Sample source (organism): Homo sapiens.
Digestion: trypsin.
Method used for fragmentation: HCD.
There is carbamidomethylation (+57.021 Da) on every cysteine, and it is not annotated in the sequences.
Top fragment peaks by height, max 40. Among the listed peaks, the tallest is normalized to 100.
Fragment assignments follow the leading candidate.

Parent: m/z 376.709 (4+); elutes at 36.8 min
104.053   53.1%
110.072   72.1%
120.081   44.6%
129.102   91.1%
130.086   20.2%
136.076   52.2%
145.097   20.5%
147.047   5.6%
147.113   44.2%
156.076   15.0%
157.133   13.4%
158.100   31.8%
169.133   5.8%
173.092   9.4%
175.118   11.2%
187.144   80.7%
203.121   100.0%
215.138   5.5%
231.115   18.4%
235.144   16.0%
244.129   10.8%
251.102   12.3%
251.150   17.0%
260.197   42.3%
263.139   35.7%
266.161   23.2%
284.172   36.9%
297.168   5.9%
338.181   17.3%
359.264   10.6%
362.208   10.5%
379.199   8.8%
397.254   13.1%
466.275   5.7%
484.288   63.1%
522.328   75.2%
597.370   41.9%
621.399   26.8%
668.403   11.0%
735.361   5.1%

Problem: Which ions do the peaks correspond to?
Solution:
147.113 y1+ +K
284.172 y2+ +H
397.254 y3+ +L
484.288 y4+ +S
597.370 y5+ +L
668.403 y6+ +A
215.138 b2+ +TL
735.361 b6+
129.102 y1-H2O+
130.086 y1-NH3+
266.161 y2-H2O+
466.275 y4-H2O+
187.144 a2+
338.181 int. SLH
110.072 H immonium
136.076 Y immonium

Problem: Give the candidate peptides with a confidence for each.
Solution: TLKDYNTALSLHK (confidence 99%)

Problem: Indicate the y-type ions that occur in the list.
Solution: y1, y2, y3, y4, y5 and y6.

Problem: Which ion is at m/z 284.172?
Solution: m/z: 284.172 | Ion: y2+ | Description: the last 2 residues (HK), charge 1+

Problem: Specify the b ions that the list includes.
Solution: b2 and b6.

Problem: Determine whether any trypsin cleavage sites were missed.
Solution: Cleavage was missed after K3, for a total of 1.